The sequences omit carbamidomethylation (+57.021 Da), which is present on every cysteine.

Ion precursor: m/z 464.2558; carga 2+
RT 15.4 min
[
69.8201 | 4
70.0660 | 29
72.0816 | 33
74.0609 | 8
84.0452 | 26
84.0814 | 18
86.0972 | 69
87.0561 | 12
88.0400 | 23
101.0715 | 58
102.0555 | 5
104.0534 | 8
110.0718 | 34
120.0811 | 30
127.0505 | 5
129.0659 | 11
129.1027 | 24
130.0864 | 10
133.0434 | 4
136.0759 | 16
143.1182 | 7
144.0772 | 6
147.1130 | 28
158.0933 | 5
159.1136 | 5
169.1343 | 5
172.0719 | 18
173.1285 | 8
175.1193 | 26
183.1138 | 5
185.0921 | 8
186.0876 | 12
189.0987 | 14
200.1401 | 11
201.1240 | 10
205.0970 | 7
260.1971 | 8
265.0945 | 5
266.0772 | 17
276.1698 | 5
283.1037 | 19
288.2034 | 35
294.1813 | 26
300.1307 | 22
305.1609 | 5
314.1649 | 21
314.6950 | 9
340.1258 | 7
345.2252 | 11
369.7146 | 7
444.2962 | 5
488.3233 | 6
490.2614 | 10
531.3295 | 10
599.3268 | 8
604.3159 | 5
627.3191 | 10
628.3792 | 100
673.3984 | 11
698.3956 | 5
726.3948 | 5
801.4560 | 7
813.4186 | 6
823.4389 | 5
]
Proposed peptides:
  NGQPSVGLR | 99%
PTMs: none
Formula: C38H66N14O13
Calculated monoisotopic mass: 926.4934 Da
Intensity explained: 52%
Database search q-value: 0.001
Order not shown by the fragments: N1-G2
Peaks accounted for: 70.0660: P immonium, 72.0816: V immonium, 84.0452: Q-NH3 immonium, 86.0972: L/I immonium, 87.0561: a1, 101.0715: Q immonium, 144.0772: a2, 158.0933: y1-NH3, 172.0719: b2, 175.1193: y1, 185.0921: int(PS), 186.0876: int(GQ), 283.1037: b3-NH3, 288.2034: y2, 300.1307: b3, 314.6950: y6²⁺, 345.2252: y3, 369.7146: y7-H2O²⁺, 444.2962: y4, 531.3295: y5, 628.3792: y6

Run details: The protease used was trypsin. The method of fragmentation was HCD.